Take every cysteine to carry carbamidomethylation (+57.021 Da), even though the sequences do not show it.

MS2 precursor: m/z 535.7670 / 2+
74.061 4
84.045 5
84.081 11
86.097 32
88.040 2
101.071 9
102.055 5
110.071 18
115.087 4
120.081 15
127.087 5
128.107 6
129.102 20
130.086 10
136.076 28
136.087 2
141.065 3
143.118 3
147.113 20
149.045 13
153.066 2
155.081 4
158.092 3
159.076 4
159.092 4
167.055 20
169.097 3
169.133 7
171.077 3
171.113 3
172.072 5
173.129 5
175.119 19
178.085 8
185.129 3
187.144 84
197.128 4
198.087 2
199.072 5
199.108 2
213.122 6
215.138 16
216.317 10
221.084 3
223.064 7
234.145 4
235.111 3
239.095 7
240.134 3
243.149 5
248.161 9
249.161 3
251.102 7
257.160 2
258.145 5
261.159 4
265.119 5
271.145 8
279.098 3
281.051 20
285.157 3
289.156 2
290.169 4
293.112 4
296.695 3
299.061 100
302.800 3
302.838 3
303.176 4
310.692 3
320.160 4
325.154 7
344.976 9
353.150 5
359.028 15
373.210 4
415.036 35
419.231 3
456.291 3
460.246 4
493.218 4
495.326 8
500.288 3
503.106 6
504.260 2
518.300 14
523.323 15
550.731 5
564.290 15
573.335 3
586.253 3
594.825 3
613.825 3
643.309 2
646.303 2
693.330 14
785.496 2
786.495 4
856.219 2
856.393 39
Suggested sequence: TLYENFQR
Chance of being right: 99%
Alternatives: none in contention
Error: +0.2 ppm
Share of listed intensity explained: 33%
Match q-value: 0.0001
Protein: Long-chain-fatty-acid--CoA ligase 5 (Acsl5, Q8JZR0)
Position in protein: 76-83
Neutral mass: 1069.519 Da
Peak annotations: {"74.061": "a1", "84.045": "imm(E-H2O)", "86.097": "imm(L/I)", "101.071": "imm(Q)", "102.055": "imm(E)", "120.081": "imm(F)", "136.076": "imm(Y)", "158.092": "y1-NH3", "175.119": "y1", "187.144": "a2", "197.128": "b2-H2O", "215.138": "b2", "303.176": "y2", "564.290": "y4", "693.330": "y5", "856.393": "y6"}

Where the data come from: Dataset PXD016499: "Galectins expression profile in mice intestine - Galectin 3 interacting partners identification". The biological source of the sample is Mus musculus. Sample conditions: strain: C57BL/6; material: jejunum enterocytes. The proteins were cleaved with trypsin. Frag. method: HCD.